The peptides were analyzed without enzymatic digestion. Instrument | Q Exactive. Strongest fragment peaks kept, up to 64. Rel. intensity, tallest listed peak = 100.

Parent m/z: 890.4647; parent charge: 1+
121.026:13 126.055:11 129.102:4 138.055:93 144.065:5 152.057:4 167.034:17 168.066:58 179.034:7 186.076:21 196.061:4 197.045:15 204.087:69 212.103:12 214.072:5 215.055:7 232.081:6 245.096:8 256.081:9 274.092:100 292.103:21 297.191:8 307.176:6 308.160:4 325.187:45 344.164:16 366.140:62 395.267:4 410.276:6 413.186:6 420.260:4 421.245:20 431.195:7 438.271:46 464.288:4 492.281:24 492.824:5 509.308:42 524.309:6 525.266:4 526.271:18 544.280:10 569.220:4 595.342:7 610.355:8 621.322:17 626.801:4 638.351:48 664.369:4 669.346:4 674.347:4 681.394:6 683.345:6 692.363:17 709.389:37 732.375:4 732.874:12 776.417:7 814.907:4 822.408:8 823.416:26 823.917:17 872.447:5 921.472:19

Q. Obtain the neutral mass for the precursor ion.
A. 889.457 Da; that is (m/z − 1.00728) times 1.

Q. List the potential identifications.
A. {"NPLLAEAY": "99%"}

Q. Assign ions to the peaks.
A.
y7	776.42
b2	212.10
b3	325.19
b4	438.27
b5	509.31
b6	638.35
b7	709.39
b4-H2O	420.26
b4-NH3	421.25
b5-NH3	492.28
b6-NH3	621.32
b7-NH3	692.36
a3	297.19
a4	410.28
a6	610.36
a7	681.39
precursor-H2O	872.45
int. PLLA	395.27
int. PLLAE	524.31
int. PLLAEA	595.34

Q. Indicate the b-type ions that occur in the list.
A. b2, b3, b4, b5, b6 and b7.